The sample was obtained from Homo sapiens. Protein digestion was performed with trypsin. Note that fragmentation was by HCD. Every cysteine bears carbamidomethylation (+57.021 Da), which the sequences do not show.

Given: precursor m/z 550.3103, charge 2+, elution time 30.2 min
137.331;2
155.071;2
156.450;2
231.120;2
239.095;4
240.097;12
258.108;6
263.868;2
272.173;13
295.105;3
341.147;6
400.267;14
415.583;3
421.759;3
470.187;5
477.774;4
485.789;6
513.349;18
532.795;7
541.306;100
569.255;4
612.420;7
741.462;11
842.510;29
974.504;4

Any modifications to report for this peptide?
No, none.

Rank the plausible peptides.
EQTEVLKPR (prob. 0.99)

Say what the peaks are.
240.10,b2-H2O
258.11,b2
272.17,y2
341.15,b3-H2O
400.27,y3
421.76,y7^2
470.19,b4-H2O
485.79,y8^2
513.35,y4
541.31,precursor-H2O^2
569.26,b5-H2O
612.42,y5
741.46,y6
842.51,y7

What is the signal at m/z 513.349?
m/z 513.349: y4, the last 4 residues (LKPR), charge 1+.

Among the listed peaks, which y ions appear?
y2, y3, y4, y5, y6, y7 and y8.